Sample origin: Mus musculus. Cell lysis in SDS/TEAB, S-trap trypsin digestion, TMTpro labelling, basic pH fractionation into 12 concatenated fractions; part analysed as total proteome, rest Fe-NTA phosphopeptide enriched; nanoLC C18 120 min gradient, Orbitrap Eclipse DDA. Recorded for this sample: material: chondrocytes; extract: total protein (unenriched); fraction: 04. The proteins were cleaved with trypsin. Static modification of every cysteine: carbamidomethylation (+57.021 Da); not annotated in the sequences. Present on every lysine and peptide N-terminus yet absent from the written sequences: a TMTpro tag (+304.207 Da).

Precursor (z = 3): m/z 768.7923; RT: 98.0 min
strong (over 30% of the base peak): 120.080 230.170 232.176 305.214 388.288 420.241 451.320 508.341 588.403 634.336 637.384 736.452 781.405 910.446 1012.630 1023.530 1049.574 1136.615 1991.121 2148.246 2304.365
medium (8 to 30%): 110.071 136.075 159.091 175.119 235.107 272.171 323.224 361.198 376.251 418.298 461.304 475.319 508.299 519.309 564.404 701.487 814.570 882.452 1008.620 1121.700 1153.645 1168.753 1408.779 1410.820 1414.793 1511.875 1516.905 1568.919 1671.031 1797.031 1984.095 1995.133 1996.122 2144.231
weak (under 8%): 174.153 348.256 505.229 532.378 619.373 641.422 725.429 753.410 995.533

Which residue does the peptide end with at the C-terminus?
Lysine (K).

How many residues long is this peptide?
Residues: 12.

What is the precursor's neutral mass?
The value is 2303.355 Da, the product of (m/z − 1.00728) and 3.

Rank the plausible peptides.
DVDFELIKVEGK - 0.99

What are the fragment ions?
910.446 (b5), 634.336 (b3), 1023.530 (b6), 305.214 (whole tag), 420.241 (b1), 451.320 (y1), 508.341 (y2), 1136.615 (b7), 637.384 (y3), 736.452 (y4), 781.405 (b4), 2304.365 (precursor), 120.080 (immonium F), 1568.919 (b8), 882.452 (a5), 1671.031 (y9), 519.309 (b2), 1168.753 (y5), 1797.031 (b10), 505.229 (internal-DFEL), 995.533 (a6), 619.373 (y3-H2O), 532.378 (internal-KV), 641.422 (y6²⁺), 753.410 (a4)

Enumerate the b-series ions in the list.
b1, b2, b3, b4, b5, b6, b7, b8 and b10.

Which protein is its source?
T-complex protein 1 subunit epsilon (Cct5, P80316), residues 203 to 214.